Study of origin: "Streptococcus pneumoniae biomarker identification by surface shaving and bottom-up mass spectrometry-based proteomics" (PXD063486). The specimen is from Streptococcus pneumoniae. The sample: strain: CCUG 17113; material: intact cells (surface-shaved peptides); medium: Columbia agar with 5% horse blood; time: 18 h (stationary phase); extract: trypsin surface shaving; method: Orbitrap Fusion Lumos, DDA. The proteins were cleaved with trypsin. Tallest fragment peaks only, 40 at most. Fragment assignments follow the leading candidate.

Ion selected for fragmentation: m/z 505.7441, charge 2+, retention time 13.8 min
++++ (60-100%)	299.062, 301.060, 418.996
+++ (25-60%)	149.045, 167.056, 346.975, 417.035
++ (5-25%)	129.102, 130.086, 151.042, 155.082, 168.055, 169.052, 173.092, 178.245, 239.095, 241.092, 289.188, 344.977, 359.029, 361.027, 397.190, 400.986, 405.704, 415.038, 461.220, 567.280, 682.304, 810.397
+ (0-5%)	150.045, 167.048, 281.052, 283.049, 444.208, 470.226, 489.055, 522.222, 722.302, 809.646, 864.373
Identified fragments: 289.19 -> y3 +AAK, 567.28 -> y5 +YD, 682.30 -> y6 +D, 810.40 -> y7 +K, 405.70 -> y7++, 470.23 -> y8++ +E, 444.21 -> b4, 722.30 -> b6 +YD, 864.37 -> b8 +AA, 129.10 -> y1-H2O, 130.09 -> y1-NH3, 397.19 -> y7-NH3++, 461.22 -> y8-H2O++, 173.09 -> a2
Putative IDs:
- AEKDYDAAK (prob. 0.99)
Elemental formula: C43H67N11O17
Calculated monoisotopic mass: 1009.4716 Da
Precursor mass error: +2.0 ppm
Explained intensity: 18%
Cleavages seen: 6 of 8
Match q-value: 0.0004
Neutral mass: 1009.474 Da
Residues the ladder does not order: Y5-D6